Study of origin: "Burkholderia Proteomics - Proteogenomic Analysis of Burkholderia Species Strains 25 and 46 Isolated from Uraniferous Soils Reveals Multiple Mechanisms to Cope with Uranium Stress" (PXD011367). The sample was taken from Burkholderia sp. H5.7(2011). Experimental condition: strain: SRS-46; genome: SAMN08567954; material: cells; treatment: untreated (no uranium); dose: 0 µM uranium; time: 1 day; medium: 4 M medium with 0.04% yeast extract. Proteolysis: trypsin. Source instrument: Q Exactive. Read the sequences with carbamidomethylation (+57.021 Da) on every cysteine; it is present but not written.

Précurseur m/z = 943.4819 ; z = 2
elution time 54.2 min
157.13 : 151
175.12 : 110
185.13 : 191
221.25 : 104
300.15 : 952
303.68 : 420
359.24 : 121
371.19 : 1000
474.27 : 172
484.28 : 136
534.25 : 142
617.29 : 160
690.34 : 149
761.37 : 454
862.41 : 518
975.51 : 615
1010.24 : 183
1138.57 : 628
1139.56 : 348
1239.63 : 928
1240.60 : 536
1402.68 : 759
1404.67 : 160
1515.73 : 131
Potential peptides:
- AIDALYTYLTATDDALR	99%
Modifications: none
Molecular formula: C84H132N20O29
Mass error: +1.2 ppm
Matched intensity: 76%
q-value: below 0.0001
Neutral mass: 1884.949 Da
Peak identities: 371.19 b(4)+, 300.15 b(3)+, 1239.63 y(11)+, 1402.68 y(12)+, 1138.57 y(10)+, 975.51 y(9)+, 862.41 y(8)+, 761.37 y(7)+, 185.13 b(2)+, 474.27 y(4)+, 157.13 a(2)+, 690.34 y(6)+, 484.28 b(5)+, 359.24 y(3)+, 175.12 y(1)+